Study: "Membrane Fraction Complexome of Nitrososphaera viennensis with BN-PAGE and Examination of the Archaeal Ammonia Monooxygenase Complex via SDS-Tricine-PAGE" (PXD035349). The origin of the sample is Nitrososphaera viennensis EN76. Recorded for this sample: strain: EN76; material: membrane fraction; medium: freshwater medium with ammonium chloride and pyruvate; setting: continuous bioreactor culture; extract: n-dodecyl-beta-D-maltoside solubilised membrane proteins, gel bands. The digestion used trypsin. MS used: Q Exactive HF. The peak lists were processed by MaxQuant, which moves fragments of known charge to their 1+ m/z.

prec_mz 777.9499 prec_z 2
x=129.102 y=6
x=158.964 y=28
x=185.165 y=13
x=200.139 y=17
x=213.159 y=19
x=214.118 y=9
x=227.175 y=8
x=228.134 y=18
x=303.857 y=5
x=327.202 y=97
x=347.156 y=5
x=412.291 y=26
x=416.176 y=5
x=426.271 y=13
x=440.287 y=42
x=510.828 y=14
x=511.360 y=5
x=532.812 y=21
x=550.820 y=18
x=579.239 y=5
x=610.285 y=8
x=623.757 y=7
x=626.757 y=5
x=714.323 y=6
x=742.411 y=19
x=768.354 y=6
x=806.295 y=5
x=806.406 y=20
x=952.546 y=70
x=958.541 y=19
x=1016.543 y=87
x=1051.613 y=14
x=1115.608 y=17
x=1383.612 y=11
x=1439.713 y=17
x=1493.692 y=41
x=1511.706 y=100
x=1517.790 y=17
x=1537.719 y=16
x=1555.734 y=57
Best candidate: IVNIVPLPVATSGM[Oxidation]K - 90%
Error: +0.1 ppm
Intensity explained: 49%
Protein match: Putative arsenical pump-driving ATPase ArsA (arsA, A0A060HJ98)
Position in protein: 360-374
Residues the ladder does not order: I1-V2, P6-L7, P8-V9, A10-K15
Assignments: y1-H2O = 129.102 | a2 = 185.165 | b2 = 213.159 | b3 = 327.202 | a4 = 412.291 | internal-VNIV = 426.271 | b4 = 440.287 | y6 = 610.285 | y8-CH4SO = 742.411 | y8 = 806.406 | y10-CH4SO = 952.546 | y10 = 1016.543 | y11-CH4SO = 1051.613 | y11 = 1115.608